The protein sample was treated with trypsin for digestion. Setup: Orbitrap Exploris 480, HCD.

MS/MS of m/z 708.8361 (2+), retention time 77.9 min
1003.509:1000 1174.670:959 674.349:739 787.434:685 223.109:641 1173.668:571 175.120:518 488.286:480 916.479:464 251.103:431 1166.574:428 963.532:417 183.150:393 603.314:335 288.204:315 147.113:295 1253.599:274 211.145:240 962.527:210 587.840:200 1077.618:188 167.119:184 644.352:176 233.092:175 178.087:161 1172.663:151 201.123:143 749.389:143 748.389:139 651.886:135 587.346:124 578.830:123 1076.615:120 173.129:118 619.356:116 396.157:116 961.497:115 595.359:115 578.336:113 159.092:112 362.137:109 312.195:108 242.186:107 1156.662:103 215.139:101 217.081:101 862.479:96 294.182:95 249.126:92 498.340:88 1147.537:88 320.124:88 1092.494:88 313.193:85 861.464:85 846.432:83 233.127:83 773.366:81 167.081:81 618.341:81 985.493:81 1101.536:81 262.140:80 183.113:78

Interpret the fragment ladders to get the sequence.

Neutral precursor mass: 1415.658 Da, from m/z 708.8361 at charge 2+.

Stepping through the y ions from the C-terminus, beginning from water plus a proton (19.018):
y1 175.120: +156.102 = R
y2 288.204: +113.084 = L/I
y4 488.286: +200.082 = tentatively A + E, order unknown
y5 603.314: +115.028 = D
y6 674.349: +71.035 = A
y7 787.434: +113.085 = L/I
y8 916.479: +129.045 = E
y9 1003.509: +87.030 = S
y10 1166.574: +163.065 = Y
y11 1253.599: +87.025 = S
From the final y ion to the full peptide (MH+): 163.07 = Y

These steps get as far as YSYSELAD[gap 200.082]LR, leaving the gaps open. L = Leu or Ile.

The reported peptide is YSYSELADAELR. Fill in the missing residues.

AE weighs 200.080, for the gap of 200.082.
Calculated mass 1415.657 Da; observed 1415.658 Da.

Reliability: 0.99
Peak assignments:
175.120  y1
217.081  int(SE)
223.109  a2
233.092  b2-H2O
251.103  b2
288.204  y2
396.157  b3-H2O
488.286  y4
603.314  y5
674.349  y6
787.434  y7
916.479  y8
985.493  y9-H2O
1003.509  y9
1166.574  y10
1253.599  y11